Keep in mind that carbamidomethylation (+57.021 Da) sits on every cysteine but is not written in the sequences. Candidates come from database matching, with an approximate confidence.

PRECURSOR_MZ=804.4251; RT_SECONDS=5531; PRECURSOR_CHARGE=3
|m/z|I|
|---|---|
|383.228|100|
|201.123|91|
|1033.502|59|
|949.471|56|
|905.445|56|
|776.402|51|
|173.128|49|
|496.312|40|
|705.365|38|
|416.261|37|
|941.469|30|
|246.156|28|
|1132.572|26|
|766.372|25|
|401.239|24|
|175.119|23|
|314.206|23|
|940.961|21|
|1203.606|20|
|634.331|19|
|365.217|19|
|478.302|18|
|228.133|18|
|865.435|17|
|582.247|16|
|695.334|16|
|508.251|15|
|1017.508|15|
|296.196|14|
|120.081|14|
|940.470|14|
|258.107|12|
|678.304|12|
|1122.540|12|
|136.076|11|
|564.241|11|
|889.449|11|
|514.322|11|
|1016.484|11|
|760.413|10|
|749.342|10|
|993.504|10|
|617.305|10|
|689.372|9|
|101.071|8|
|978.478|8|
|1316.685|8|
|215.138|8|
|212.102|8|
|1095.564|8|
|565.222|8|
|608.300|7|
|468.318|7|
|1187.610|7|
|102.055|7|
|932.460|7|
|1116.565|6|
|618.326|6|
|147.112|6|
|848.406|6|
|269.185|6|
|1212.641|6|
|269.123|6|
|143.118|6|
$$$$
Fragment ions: [(101.071, "imm(Q)"), (102.055, "imm(E)"), (173.128, "a(2)"), (175.119, "y(1)"), (201.123, "b(2)"), (212.102, "internal PN"), (228.133, "internal VQ"), (246.156, "y(2)"), (258.107, "internal QE"), (269.123, "internal PNG"), (296.196, "b(3)-H2O"), (314.206, "b(3)"), (383.228, "b(4)-H2O"), (401.239, "b(4)"), (416.261, "y(4)"), (496.312, "b(5)-H2O"), (508.251, "y(9)-H2O++"), (514.322, "b(5)"), (582.247, "internal PNGPSE"), (617.305, "y(5)-NH3"), (634.331, "y(5)"), (705.365, "y(6)"), (776.402, "y(7)"), (905.445, "y(8)"), (940.470, "y(18)-H2O++"), (940.961, "y(18)-NH3++"), (941.469, "y(18)-NH3++ M+1"), (949.471, "y(18)++"), (1016.484, "y(9)-NH3"), (1033.502, "y(9)"), (1095.564, "b(11)"), (1132.572, "y(10)"), (1203.606, "y(11)"), (1316.685, "y(12)")]
Match: TVISIPNGPSELAVQEAAW[Dioxidation]GLAR
Match probability: 0.90
Also possible: -
PTMs: dioxidation on W19
Calculated mass: 2410.2492 Da
Bonds covered: 15 of 22
Source protein: Fructose-bisphosphate aldolase (AXG93_4542s1060, A0A176W271)
Location: 188-210
Measured neutral mass: 2410.253 Da
Stretches of unproven order: T1-V2, P6-E11, G20-L21

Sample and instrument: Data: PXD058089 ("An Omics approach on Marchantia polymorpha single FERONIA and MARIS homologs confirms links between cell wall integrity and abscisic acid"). Organism of origin: Marchantia polymorpha. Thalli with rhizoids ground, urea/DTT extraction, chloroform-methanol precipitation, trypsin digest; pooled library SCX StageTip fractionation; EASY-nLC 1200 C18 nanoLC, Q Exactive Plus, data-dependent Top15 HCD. Sample details: run type: fraction series; material: thallus with rhizoids; pooled conditions: Tak-1, Tak-2, Mpfer-1, Mpmri-1; extract: strong cation exchange fractionation; fraction: SCX fraction 7. Enzyme: trypsin. Setup: Q Exactive Plus, HCD.